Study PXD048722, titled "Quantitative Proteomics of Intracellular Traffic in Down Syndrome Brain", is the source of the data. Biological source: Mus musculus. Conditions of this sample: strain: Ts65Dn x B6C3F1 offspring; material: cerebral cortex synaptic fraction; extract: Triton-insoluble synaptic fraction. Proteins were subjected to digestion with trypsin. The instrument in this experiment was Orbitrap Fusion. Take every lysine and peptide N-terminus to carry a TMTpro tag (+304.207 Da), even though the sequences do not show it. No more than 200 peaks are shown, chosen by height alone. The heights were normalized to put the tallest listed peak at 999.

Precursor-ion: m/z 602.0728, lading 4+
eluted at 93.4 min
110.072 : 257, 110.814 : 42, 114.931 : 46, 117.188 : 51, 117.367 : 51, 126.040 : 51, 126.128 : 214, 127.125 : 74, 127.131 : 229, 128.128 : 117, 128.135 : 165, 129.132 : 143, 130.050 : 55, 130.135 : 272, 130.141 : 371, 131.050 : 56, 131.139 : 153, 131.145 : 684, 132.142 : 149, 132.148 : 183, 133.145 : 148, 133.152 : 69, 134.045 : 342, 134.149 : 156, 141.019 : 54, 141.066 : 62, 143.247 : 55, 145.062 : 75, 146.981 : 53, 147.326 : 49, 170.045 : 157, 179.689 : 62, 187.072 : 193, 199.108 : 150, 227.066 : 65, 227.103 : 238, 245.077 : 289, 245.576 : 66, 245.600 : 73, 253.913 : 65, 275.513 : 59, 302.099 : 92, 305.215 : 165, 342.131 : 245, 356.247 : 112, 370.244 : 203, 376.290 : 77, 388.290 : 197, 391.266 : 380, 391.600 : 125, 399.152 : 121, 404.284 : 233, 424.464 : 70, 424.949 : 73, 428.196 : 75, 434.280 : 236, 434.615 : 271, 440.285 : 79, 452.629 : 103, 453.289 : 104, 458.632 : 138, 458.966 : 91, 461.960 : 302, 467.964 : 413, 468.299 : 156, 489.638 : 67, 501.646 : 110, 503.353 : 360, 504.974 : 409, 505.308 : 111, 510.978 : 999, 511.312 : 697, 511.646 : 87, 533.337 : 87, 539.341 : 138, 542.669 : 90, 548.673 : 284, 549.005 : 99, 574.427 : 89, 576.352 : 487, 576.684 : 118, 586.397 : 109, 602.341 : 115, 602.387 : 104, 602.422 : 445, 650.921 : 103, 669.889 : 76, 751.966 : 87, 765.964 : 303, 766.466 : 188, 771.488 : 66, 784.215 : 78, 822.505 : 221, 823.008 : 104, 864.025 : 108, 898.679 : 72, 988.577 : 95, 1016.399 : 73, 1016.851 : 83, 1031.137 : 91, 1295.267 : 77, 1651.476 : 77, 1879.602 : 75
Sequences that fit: {"VVVHKETEITPEDGED": "98%"}
Mods: only the fixed ones
Formula: C92[13C]14H171N21[15N]4O37
Calculated mass: 2404.2619 Da
Mass error: +0.1 ppm
Share of listed intensity explained: 63%
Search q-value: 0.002
From protein: Band 4.1-like protein 3 (Epb41l3, Q9WV92)
Protein positions: 914-929
Organism: Mus musculus
Measured neutral mass: 2404.262 Da
Residues the ladder does not order: V3-H4, T10-D16
Ions assigned: 110.07 Imm-H; 126.13 reporter ion; 127.13 reporter ion; 127.13 reporter ion; 128.13 reporter ion; 128.14 reporter ion; 129.13 reporter ion; 130.14 reporter ion; 130.14 reporter ion; 131.14 reporter ion; 131.15 reporter ion; 132.14 reporter ion; 132.15 reporter ion; 133.15 reporter ion; 133.15 reporter ion; 134.15 reporter ion; 187.07 internal GE; 199.11 internal TP; 227.10 internal PE; 245.08 y2-H2O; 302.10 y3-H2O; 305.22 intact tag; 342.13 internal PED; 370.24 b4++; 376.29 a1; 391.27 b5+++; 391.60 b5+++ isotope; 399.15 internal PEDG; 404.28 b1; 434.28 b6+++; 434.62 b6+++ isotope; 467.96 b7+++; 468.30 b7+++ isotope; 503.35 b2; 510.98 b8+++; 511.31 b8+++ isotope; 511.65 b8+++ 2nd isotope; 548.67 b9+++; 549.01 b9+++ isotope; 574.43 a3; 586.40 b5++; 650.92 b6++; 765.96 b8++; 766.47 b8++ isotope; 822.51 b9++; 823.01 b9++ isotope; 864.03 b10-H2O++